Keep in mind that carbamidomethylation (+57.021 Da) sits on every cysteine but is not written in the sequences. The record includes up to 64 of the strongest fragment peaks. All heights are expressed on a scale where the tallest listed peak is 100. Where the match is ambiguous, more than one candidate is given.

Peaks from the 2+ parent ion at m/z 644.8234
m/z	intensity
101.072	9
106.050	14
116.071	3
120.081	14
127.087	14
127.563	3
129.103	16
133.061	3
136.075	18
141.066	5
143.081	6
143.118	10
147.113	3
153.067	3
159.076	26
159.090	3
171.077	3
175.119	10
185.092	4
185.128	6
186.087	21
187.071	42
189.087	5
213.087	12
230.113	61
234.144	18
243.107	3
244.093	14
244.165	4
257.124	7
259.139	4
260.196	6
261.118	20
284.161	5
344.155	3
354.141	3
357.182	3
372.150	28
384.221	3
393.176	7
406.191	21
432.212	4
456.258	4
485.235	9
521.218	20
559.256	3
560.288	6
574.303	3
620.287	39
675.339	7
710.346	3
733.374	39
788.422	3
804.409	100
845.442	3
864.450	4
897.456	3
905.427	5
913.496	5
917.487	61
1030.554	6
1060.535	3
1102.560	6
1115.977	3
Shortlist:
1) DAGQIALVDGDSK (confidence 99%)
Modifications: none
Formula: C53H89N15O22
Explained intensity: 61%
Cleavages seen: 10 of 12
Protein: Nitrite reductase (nirS, P24474)
Neutral mass: 1287.632 Da
Peak labels:
101.07: immonium Q
129.10: y1-18
147.11: y1
159.08: a2
185.13: IA internal
186.09: GQ internal
187.07: b2
234.14: y2
244.09: b3
257.12: AGQ internal
344.16: a4
354.14: b4-18
372.15: b4
406.19: y4
485.24: b5
521.22: y5
620.29: y6
733.37: y7
804.41: y8
917.49: y9
1102.56: y11

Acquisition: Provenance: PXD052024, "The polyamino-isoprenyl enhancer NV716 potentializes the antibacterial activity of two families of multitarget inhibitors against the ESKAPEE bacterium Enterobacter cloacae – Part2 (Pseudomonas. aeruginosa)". Sample organism: Pseudomonas aeruginosa BWHPSA046. Sample conditions: strain: PAO1; material: total cell lysate; extract: streptavidin enrichment of desthiobiotin-clicked proteins. Proteins were digested with trypsin. The peptides were measured on Q Exactive Plus. Fragment peaks have been charge-reduced to 1+ wherever their charge could be determined.